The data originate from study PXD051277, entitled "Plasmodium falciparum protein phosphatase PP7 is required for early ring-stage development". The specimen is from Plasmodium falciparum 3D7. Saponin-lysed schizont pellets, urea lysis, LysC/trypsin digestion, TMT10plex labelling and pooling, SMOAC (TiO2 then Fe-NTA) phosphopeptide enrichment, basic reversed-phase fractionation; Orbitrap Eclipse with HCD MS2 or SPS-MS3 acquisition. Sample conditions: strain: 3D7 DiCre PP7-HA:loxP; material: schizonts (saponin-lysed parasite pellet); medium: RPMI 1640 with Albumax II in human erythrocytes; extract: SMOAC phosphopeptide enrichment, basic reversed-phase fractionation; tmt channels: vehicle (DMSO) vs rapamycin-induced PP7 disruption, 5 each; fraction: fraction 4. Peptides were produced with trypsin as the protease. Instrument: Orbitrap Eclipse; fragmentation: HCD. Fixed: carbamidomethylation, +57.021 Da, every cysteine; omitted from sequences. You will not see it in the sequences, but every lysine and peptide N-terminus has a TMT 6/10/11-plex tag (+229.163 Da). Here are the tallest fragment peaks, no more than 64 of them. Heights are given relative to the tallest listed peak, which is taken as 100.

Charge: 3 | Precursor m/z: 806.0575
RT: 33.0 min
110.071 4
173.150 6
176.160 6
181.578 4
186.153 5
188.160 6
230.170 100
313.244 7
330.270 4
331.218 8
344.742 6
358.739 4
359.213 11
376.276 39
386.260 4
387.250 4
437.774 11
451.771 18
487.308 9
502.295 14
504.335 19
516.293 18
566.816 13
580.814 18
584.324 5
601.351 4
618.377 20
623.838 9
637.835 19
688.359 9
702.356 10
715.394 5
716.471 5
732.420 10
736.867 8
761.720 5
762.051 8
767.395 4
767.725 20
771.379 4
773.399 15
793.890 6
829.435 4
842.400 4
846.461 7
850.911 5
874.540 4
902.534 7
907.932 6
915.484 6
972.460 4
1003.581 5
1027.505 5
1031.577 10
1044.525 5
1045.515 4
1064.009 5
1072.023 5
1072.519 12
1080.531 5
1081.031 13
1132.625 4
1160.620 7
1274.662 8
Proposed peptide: EKGEEENES(ph)NNNQK
How sure: very strong, 99%
Other candidates: none
Elemental formula: C87[13C]12H162N24[15N]3O40P; Monoisotopic mass: 2415.1524 Da; Mass error: -0.7 ppm; Explained intensity: 67%; Backbone bonds with an ion: 13 of 13; Organism: Plasmodium falciparum; Precursor neutral mass: 2415.151 Da; Stretches of unproven order: none
Ions assigned:
230.170,cleaved tag
331.218,a1
358.739,b2++
359.213,b1
376.276,y1
387.250,b3++
451.771,b4++
487.308,y2-NH3
504.335,y2
516.293,b5++
580.814,b6++
601.351,y3-NH3
618.377,y3
637.835,b7++
702.356,b8++
715.394,y4-NH3
716.471,b2
732.420,y4
736.867,b9-H3PO4++
773.399,parent-H3PO4+++
793.890,b10-H3PO4++
829.435,y5-NH3
846.461,y5
850.911,b11-H3PO4++
874.540,a4
902.534,b4
907.932,b12-H3PO4++
915.484,y6-H3PO4
1003.581,a5
1031.577,b5
1044.525,y7-H3PO4
1132.625,a6
1160.620,b6
1274.662,b7